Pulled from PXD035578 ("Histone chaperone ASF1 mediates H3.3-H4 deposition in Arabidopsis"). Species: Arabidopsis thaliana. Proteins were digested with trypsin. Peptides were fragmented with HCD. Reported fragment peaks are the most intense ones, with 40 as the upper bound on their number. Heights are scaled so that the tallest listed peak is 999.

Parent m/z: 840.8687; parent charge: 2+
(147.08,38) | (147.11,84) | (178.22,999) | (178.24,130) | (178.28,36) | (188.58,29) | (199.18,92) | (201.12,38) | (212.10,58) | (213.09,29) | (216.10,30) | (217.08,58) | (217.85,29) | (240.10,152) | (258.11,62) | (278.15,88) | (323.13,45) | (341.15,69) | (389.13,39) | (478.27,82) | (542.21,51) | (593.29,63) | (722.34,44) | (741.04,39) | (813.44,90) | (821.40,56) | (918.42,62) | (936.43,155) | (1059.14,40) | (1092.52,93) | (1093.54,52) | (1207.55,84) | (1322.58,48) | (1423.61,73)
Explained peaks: 147.11 [y1 +K] | 278.15 [y2 +M] | 478.27 [y4 +TV] | 593.29 [y5 +D] | 722.34 [y6 +E] | 821.40 [y7 +V] | 936.43 [y8 +S(fo)] | 1092.52 [y10 +GV] | 1207.55 [y11 +D] | 1322.58 [y12 +D] | 1423.61 [y13 +T] | 258.11 [b2 +EQ] | 918.42 [y8-18] | 240.10 [b2-18] | 341.15 [b3-18] | 389.13 [internal TDDG]
Peptide matches: {"EQTDDGVS(fo)VEDTVMK": 0.90}
Mods: formylation on S8
Formula: C67H109N17O31S
Calculated mass: 1679.7196 Da
Precursor mass error: +1.9 ppm
Explained intensity: 40%
Bond coverage: 11 of 14
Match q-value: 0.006
Order not fixed by the main ion series: E1-Q2, G6-V7, T12-V13